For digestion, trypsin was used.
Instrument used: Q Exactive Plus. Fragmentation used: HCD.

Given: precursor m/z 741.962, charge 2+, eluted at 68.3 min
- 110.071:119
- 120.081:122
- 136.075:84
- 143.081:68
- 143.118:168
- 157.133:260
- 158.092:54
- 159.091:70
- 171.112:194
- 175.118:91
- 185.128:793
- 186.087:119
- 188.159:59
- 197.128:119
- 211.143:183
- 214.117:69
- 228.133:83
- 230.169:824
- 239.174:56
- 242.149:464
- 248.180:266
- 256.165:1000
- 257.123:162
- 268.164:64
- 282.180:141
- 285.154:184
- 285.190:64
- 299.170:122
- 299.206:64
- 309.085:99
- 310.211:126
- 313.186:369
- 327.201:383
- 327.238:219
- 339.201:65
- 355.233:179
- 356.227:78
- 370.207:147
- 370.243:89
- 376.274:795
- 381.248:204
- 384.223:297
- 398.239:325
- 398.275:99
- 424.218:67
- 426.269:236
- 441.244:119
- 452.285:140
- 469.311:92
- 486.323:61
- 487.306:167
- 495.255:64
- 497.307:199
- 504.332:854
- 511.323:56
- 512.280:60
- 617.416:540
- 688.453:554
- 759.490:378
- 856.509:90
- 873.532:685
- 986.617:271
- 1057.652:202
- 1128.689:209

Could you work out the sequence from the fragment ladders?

Precursor at m/z 741.962 and 2+, hence neutral mass 1481.909 Da.

y series from the C-terminal end, starting value H2O + H+ (19.018):
y1 376.274: +357.256 = K(+229.16)
y2 504.332: +128.058 = Q
y3 617.416: +113.084 = L/I
y4 688.453: +71.037 = A
y5 759.490: +71.037 = A
y6 873.532: +114.042 = N
y7 986.617: +113.085 = L/I
y8 1057.652: +71.035 = A
y9 1128.689: +71.037 = A
Gap between the last y ion and the whole peptide (MH+): 354.23 = unidentified residues

We read the b series from the N-terminus, starting from a proton (1.007):
b2 185.128: +184.121 = perhaps A + L/I (order unknown)
b3 256.165: +71.037 = A
b4 355.233: +99.068 = V
b5 426.269: +71.036 = A
b6 497.307: +71.038 = A

Together the steps give [gap 184.121]AVAALNAALQK[TMT6plex], with each open stretch written as its mass. Mass does not tell L from I, so L stands for either.

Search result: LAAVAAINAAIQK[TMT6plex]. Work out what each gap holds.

LA weighs 184.121, for the gap of 184.121.
Calculated mass 1481.913 Da; observed 1481.909 Da.

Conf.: 99%
Explained peaks:
256.17	b3+
504.33	y2+
230.17	whole tag
376.27	y1+
185.13	b2+
873.53	y6+
688.45	y4+
617.42	y3+
242.15	internal-IQ
759.49	y5+
313.19	internal-AIQ
384.22	internal-AAIQ
986.62	y7+
157.13	a2+
426.27	b5+
327.24	a4+
1128.69	y9+
1057.65	y8+
497.31	b6+
171.11	internal-AV
355.23	b4+
143.12	internal-AV-CO
487.31	y2-NH3+
257.12	internal-NAA
370.21	internal-AAIN
299.17	internal-AIN
186.09	internal-NA
398.28	a5+
469.31	a6+
856.51	y6-NH3+
228.13	internal-IN
143.08	internal-AA
486.32	y2-H2O+
158.09	internal-NA-CO